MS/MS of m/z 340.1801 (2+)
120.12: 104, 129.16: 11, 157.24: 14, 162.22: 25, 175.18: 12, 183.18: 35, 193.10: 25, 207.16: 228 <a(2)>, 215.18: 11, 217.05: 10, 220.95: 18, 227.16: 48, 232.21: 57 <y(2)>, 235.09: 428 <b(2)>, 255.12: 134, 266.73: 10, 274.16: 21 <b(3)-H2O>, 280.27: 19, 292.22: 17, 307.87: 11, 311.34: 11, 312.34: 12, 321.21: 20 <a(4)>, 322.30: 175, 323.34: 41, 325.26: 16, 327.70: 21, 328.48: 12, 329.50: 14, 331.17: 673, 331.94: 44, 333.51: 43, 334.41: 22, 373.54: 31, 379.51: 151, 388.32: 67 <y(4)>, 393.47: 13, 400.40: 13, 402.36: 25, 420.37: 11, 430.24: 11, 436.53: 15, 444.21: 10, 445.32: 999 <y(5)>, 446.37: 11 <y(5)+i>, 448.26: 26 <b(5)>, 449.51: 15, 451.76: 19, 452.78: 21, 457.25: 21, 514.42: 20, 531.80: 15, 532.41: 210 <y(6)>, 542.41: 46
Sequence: FSGGVGR - very high, 99%
Error: +1.1 ppm
Explained intensity: 51%
Cleavages seen: 4 of 6
Observed mass: 678.346 Da
Order not shown by the fragments: G4-V5, G6-R7

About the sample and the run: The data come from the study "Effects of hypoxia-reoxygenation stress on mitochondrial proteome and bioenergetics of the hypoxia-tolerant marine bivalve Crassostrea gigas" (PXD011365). Derived from Magallana gigas. Digestion of the proteins employed trypsin. Method used for fragmentation: CID. Fragment tolerance: 0.5 m/z.